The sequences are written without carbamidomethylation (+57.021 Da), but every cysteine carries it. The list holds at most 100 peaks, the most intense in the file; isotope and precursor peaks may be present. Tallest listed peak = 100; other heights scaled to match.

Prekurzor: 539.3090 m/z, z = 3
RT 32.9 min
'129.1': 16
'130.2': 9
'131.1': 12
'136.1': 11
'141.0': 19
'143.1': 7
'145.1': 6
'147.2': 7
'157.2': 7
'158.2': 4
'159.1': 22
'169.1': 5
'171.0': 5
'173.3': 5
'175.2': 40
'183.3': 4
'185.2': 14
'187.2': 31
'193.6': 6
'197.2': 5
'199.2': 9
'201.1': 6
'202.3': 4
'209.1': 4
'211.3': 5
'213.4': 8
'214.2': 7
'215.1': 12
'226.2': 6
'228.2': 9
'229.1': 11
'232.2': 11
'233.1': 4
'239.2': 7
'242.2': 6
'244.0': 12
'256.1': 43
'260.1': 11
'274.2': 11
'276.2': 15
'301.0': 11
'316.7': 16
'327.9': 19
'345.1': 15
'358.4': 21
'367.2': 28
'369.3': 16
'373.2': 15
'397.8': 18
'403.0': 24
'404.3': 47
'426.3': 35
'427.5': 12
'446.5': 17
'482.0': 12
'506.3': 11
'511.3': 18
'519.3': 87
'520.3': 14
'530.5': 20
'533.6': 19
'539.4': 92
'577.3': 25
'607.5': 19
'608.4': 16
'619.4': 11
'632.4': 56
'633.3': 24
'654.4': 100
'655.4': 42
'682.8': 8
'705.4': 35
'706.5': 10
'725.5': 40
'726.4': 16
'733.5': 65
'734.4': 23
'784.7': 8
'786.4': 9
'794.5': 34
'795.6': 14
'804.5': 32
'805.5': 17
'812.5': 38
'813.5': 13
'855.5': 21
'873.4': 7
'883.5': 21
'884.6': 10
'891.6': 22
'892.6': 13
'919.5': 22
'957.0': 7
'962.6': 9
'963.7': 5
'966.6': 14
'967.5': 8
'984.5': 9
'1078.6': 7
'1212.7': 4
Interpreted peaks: 175.2: y1 +R, 276.2: y2 +T, 404.3: y3 +K, 519.3: y4 +D, 260.1: y4++, 632.4: y5 +I, 316.7: y5++, 733.5: y6 +T, 804.5: y7 +A, 403.0: y7++, 891.6: y8 +S, 446.5: y8++, 962.6: y9 +A, 482.0: y9++, 256.1: b2 +RV, 369.3: b3 +I, 185.2: b3++, 426.3: b4 +G, 654.4: b6 +ID, 327.9: b6++, 725.5: b7 +A, 812.5: b8 +S, 883.5: b9 +A, 984.5: b10 +T, 1212.7: b12 +ID, 157.2: y1-H2O, 239.2: b2-NH3, 966.6: b10-H2O, 228.2: a2, 397.8: b8-H2O++ or y11+++, 533.6: parent-H2O+++, 427.5: b4 isotope, 520.3: y4 isotope, 633.3: y5 isotope, 655.4: b6 isotope, 726.4: b7 isotope, 734.4: y6 isotope, 805.5: y7 isotope, 813.5: b8 isotope, 884.6: b9 isotope, 892.6: y8 isotope, 963.7: y9 isotope, 967.5: b10-H2O isotope
Match: RVIGIDASATIDKTR [confident, 99%]
Modifications: none
Molecular formula: C68H122N22O23
Calculated monoisotopic mass: 1614.9053 Da
Precursor error: -0.1 ppm
Matched intensity: 58%
Bond coverage: 12 of 14
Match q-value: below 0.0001
Species: Mycolicibacterium smegmatis
Order not shown by the fragments: R1-V2, I5-D6

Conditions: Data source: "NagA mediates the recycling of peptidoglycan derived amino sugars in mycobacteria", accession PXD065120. Material from Mycolicibacterium smegmatis was analysed. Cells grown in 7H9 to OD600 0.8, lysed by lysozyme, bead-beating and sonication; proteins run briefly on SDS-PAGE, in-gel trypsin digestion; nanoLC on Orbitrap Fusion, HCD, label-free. Sample conditions: material: whole cells; medium: Middlebrook 7H9; time: mid-exponential phase (OD600 0.8); genotype: wild type. Peptides were produced with trypsin as the protease. Acquired on Orbitrap Fusion. Fragment tolerance: 0.5 m/z.